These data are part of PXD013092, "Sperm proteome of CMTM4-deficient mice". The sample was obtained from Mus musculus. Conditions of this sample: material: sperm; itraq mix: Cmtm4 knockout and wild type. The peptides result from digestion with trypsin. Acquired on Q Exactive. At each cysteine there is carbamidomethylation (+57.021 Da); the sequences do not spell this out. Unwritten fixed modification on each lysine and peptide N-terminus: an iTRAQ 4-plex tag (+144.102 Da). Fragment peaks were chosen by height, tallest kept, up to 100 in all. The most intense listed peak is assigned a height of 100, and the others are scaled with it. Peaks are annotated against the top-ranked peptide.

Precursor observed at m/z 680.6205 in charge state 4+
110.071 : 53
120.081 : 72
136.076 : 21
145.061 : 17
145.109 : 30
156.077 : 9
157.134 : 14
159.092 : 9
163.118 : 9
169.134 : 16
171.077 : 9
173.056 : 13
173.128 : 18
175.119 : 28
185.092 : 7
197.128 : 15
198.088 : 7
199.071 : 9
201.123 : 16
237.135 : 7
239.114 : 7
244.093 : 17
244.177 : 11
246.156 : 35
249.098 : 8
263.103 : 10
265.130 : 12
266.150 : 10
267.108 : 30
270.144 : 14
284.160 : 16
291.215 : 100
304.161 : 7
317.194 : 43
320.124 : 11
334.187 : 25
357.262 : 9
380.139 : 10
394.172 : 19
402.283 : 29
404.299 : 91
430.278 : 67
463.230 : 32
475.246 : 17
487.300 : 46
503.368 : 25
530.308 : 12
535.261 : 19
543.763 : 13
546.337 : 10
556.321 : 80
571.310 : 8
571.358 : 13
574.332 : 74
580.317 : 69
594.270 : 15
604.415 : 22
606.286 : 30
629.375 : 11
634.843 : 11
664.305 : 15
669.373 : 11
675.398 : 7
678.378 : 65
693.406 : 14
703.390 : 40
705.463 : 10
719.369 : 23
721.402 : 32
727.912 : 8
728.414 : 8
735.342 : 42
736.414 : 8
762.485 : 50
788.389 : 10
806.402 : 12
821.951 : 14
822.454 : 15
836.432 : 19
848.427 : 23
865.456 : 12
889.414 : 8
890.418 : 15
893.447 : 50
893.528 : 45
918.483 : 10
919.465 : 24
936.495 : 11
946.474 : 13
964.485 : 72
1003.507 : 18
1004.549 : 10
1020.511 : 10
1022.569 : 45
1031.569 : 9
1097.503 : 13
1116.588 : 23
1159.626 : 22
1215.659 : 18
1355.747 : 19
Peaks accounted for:
  110.071 immonium H
  120.081 immonium F
  145.061 internal GS
  145.109 tag ion
  169.134 internal VP-CO
  173.056 internal N[Deamidated]G
  173.128 internal LS-CO
  197.128 internal VP
  201.123 internal LS
  237.135 internal VH
  239.114 internal HE-CO
  244.093 internal N[Deamidated]GA
  246.156 b1
  249.098 internal HE-H2O
  263.103 internal FN[Deamidated]
  267.108 internal HE
  291.215 y1
  317.194 b2
  320.124 internal FN[Deamidated]G
  334.187 internal PVH
  402.283 a3
  404.299 y2
  430.278 b3
  463.230 internal PVHE
  487.300 b4
  503.368 y3
  546.337 a5
  556.321 b5-H2O
  571.310 y9-H2O++
  574.332 b5
  580.317 y9++
  594.270 internal PVHEM
  604.415 y4
  669.373 y11-H2O++
  678.378 y11++
  693.406 a6
  703.390 b6-H2O
  705.463 y5
  721.402 b6
  727.912 y12++
  728.414 y12++ isotope
  762.485 y6
  821.951 y14++
  822.454 y14++ isotope
  836.432 b7
  865.456 a8
  893.447 b8
  893.528 y7
  936.495 a9
  946.474 b9-H2O
  964.485 b9
  1004.549 y8-H2O
  1022.569 y8
  1159.626 y9
  1355.747 y11
Matches:
1) TAIGSFN[Deamidated]GALSTVPVHEMGTTVIK (99%)
Calculated monoisotopic mass: 2718.4506 Da
Mass error: +0.8 ppm
Cleavages seen: 21 of 23
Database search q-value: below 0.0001
Observed mass: 2718.453 Da